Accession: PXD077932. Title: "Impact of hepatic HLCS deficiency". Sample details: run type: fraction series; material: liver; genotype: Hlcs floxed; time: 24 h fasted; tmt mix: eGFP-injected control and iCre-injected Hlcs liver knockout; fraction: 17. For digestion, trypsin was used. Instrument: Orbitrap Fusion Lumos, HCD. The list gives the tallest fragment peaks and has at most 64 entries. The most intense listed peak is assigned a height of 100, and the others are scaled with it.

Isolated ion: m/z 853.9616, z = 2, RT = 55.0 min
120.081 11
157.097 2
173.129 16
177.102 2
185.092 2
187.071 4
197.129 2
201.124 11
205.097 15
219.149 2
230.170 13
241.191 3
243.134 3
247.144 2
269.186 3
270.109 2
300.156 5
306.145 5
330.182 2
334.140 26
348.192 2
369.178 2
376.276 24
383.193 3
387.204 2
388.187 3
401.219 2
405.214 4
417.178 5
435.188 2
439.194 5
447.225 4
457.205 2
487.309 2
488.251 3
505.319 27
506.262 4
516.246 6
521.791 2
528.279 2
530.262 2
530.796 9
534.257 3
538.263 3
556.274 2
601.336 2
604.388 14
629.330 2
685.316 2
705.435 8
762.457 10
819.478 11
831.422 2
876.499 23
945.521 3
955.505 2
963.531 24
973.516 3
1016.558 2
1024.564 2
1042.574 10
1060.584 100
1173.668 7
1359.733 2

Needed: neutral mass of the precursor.
The neutral mass is 1705.909 Da, from (m/z − 1.00728) × 2.

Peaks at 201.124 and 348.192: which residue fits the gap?
It works out to 147.068, which fits phenylalanine (F) (residue mass 147.068).

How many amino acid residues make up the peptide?
Number of residues: 15.

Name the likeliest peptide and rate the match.
TVFGELPSGGGTVEK[TMT6plex] (prob. 99%)

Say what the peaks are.
120.081 immonium F, 157.097 int. PS-CO, 173.129 a2, 177.102 int. FG-CO, 185.092 int. PS, 187.071 int. GE, 201.124 b2, 205.097 int. FG, 219.149 int. VF-CO, 230.170 intact tag, 243.134 int. EL, 247.144 int. VF, 300.156 int. GEL, 330.182 b3-H2O, 334.140 int. FGE, 348.192 b3, 376.276 y1, 387.204 b4-H2O, 405.214 b4, 447.225 int. FGEL, 457.205 int. PSGGGT, 487.309 y2-H2O, 505.319 y2, 506.262 a5, 516.246 b5-H2O, 521.791 y9-H2O^2, 530.796 y9^2, 534.257 b5, 604.388 y3, 629.330 b6-H2O, 705.435 y4, 762.457 y5, 819.478 y6, 831.422 b8, 876.499 y7, 945.521 y8-H2O, 963.531 y8, 1042.574 y9-H2O, 1060.584 y9, 1173.668 y10, 1359.733 y12

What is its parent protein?
Galactose mutarotase (Galm, Q8K157), residues 7 to 21.

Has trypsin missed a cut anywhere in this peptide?
None were missed.

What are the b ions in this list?
b2, b3, b4, b5 and b8.